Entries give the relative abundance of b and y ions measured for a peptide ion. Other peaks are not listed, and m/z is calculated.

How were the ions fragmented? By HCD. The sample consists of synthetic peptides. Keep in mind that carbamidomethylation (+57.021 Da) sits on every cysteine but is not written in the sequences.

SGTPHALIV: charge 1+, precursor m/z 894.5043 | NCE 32
231.170; 2 <y2> / 246.108; 6 <b3> / 343.161; 2 <b4> / 480.220; 44 <b5> / 551.257; 99 <b6> / 552.350; 6 <y5> /
649.403; 27 <y6> / 664.341; 100 <b7> / 750.451; 1 <y7> / 777.425; 47 <b8>

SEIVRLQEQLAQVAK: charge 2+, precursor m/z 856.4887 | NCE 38
147.113; 70 <y1> / 217.082; 74 <b2> / 218.150; 100 <y2> / 317.218; 38 <y3> / 330.166; 39 <b3> / 413.743; 5 <b7++> /
429.234; 10 <b4> / 445.277; 13 <y4> / 478.264; 19 <b8++> / 516.314; 13 <y5> / 542.293; 48 <b9++> / 585.336; 34 <b5> /
598.835; 23 <b10++> / 629.398; 4 <y6> / 634.354; 5 <b11++> / 698.420; 14 <b6> / 748.451; 2 <y13++> / 757.457; 4 <y7> /
826.478; 40 <b7> / 955.521; 69 <b8> / 1014.558; 2 <y9> / 1083.579; 100 <b9> / 1127.642; 2 <y10> / 1196.663; 33 <b10> /
1267.700; 74 <b11> / 1382.811; 2 <y12> / 1395.759; 48 <b12> / 1494.828; 9 <b13> / 1565.865; 6 <b14>

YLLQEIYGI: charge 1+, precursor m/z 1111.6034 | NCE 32
189.123; 3 <y2> / 277.155; 100 <b2> / 352.187; 9 <y3> / 390.239; 28 <b3> / 518.297; 18 <b4> / 647.340; 52 <b5> /
760.424; 6 <b6>

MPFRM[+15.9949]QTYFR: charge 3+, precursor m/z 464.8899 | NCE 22
175.119; 1 <y1> / 229.101; 1 <b2> / 266.639; 1 <b4++> / 322.187; 1 <y2> / 376.169; 1 <b3> / 404.186; 1 <b6++> /
454.710; 1 <b7++> / 485.251; 2 <y3> / 509.250; 2 <y7++> / 582.785; 17 <y8++> / 586.298; 1 <y4> / 631.311; 100 <y9++> /
714.357; 1 <y5> / 807.364; 1 <b6> / 861.392; 1 <y6>

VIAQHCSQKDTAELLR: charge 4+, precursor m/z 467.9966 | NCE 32
175.119; 32 <y1> / 201.147; 1 <y3++> / 213.160; 27 <b2> / 284.197; 1 <b3> / 288.203; 18 <y2> / 351.711; 2 <y6++> /
401.287; 39 <y3> / 473.272; 13 <y8++> / 486.577; 44 <y12+++> / 530.330; 58 <y4> / 537.301; 2 <y9++> / 549.314; 1 <b5> /
552.942; 69 <y14+++> / 580.817; 11 <y10++> / 590.637; 25 <y15+++> / 601.367; 58 <y5> / 634.806; 1 <b11++> / 660.832; 52 <y11++> /
670.325; 1 <b12++> / 702.414; 76 <y6> / 729.362; 100 <y12++> / 734.846; 1 <b13++> / 793.391; 6 <y13++> / 817.441; 76 <y7> /
828.910; 21 <y14++> / 924.436; 1 <b8> / 945.536; 15 <y8> / 1073.595; 3 <y9> / 1160.627; 13 <y10> / 1320.658; 6 <y11>

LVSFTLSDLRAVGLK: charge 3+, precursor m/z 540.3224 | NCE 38
147.113; 52 <y1> / 159.113; 5 <y3++> / 213.160; 47 <b2> / 244.166; 14 <y5++> / 260.197; 12 <y2> / 300.192; 8 <b3> /
317.218; 30 <y3> / 378.758; 27 <y7++> / 416.287; 7 <y4> / 436.272; 1 <y8++> / 479.788; 10 <y9++> / 487.324; 8 <y5> /
536.330; 17 <y10++> / 586.854; 38 <y11++> / 643.425; 12 <y6> / 651.874; 3 <b12++> / 660.388; 13 <y12++> / 661.392; 4 <b6> /
703.904; 29 <y13++> / 753.438; 4 <y14++> / 756.509; 90 <y7> / 871.536; 26 <y8> / 958.568; 100 <y9> / 1071.652; 52 <y10> /
1172.700; 48 <y11>

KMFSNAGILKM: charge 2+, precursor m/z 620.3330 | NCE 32
150.058; 9 <y1> / 260.143; 15 <b2> / 278.153; 82 <y2> / 340.165; 4 <b6++> / 368.676; 4 <b7++> / 391.237; 21 <y3> /
407.211; 11 <b3> / 425.218; 5 <b8++> / 494.243; 3 <b4> / 561.343; 11 <y5> / 632.380; 10 <y6> / 679.323; 10 <b6> /
736.345; 38 <b7> / 746.423; 7 <y7> / 833.455; 30 <y8> / 849.429; 95 <b8> / 962.513; 100 <b9> / 980.523; 87 <y9> /
1111.564; 55 <y10>

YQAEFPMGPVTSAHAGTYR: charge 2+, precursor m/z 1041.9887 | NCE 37
175.119; 10 <y1> / 292.129; 93 <b2> / 338.182; 4 <y2> / 363.166; 42 <b3> / 482.236; 12 <y9++> / 492.209; 11 <b4> /
496.251; 18 <y4> / 567.289; 19 <y5> / 580.296; 4 <y11++> / 608.807; 13 <y12++> / 704.347; 21 <y6> / 722.854; 4 <y14++> /
775.385; 16 <y7> / 862.417; 22 <y8> / 963.464; 26 <y9> / 1062.533; 7 <y10> / 1159.585; 36 <y11> / 1216.607; 48 <y12> /
1347.647; 21 <y13> / 1444.700; 100 <y14> / 1591.769; 11 <y15> / 1791.848; 5 <y17>

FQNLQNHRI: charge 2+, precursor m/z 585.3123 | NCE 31
276.134; 47 <b2> / 288.203; 15 <y2> / 390.177; 22 <b3> / 425.262; 18 <y3> / 503.261; 32 <b4> / 539.305; 28 <y4> /
667.363; 53 <y5> / 780.448; 28 <y6> / 894.490; 100 <y7> / 1022.549; 13 <y8>